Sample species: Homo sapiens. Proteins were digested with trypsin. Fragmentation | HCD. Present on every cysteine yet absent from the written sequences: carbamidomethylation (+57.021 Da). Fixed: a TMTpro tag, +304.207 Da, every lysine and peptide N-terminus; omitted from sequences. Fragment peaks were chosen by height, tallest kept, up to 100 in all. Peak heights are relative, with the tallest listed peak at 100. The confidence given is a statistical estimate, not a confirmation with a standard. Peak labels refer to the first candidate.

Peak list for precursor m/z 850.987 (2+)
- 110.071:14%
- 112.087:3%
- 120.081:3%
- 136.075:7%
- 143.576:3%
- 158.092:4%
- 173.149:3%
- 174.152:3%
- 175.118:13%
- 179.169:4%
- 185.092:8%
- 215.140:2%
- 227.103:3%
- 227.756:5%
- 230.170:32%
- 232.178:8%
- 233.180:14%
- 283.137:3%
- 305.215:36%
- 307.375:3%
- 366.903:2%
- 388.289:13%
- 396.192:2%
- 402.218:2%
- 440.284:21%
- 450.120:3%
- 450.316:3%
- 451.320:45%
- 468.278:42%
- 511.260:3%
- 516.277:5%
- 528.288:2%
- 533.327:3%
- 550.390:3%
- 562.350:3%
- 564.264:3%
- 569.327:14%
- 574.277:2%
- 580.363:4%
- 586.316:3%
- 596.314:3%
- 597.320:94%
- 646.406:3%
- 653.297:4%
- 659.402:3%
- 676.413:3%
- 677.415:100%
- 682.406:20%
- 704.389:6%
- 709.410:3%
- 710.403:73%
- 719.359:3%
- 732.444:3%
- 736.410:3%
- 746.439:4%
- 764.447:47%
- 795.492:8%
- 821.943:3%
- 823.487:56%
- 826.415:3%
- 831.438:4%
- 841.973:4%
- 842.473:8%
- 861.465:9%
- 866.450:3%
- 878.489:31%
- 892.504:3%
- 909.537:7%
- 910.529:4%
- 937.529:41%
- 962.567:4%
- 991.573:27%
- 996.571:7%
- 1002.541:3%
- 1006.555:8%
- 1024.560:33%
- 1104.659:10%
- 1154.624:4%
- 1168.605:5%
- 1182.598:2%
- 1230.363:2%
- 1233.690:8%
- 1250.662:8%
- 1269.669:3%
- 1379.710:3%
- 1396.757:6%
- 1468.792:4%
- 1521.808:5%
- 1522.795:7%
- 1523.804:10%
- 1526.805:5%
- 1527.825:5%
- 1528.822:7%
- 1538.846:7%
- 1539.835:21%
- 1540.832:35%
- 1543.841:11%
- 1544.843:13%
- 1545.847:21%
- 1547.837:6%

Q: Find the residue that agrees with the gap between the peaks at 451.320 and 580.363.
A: They sit 129.043 apart, and that matches glutamate (E) (residue mass 129.043).

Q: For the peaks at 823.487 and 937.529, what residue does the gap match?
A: The residue matching the gap of 114.042 is asparagine (N), residue mass 114.043.

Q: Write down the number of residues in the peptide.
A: The peptide has 9 residues.

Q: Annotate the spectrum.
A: {"451.320": "y1 +K", "580.363": "y2 +E", "677.415": "y3 +P", "764.447": "y4 +S", "878.489": "y5 +N", "991.573": "y6 +L", "1104.659": "y7 +I", "1233.690": "y8 +E", "468.278": "b1 +Y", "597.320": "b2 +E", "710.403": "b3 +I", "823.487": "b4 +L", "937.529": "b5 +N", "1024.560": "b6 +S", "1250.662": "b8 +PE", "562.350": "y2-H2O", "659.402": "y3-H2O", "746.439": "y4-H2O", "861.465": "y5-NH3", "1006.555": "b6-H2O", "440.284": "a1", "569.327": "a2", "682.406": "a3", "795.492": "a4", "909.537": "a5", "996.571": "a6", "842.473": "parent-NH3 2+", "185.092": "int(SP)", "227.103": "int(PE)", "136.075": "imm Y", "305.215": "intact tag"}

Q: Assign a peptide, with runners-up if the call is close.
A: YEILNSPEK (prob. 99%)

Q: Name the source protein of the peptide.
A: 14-3-3 protein beta/alpha (YWHAB, P31946), residues 181 to 189; number of other genes with the same peptide: 1.

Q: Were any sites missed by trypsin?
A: None were missed.

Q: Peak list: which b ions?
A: b1, b2, b3, b4, b5, b6 and b8.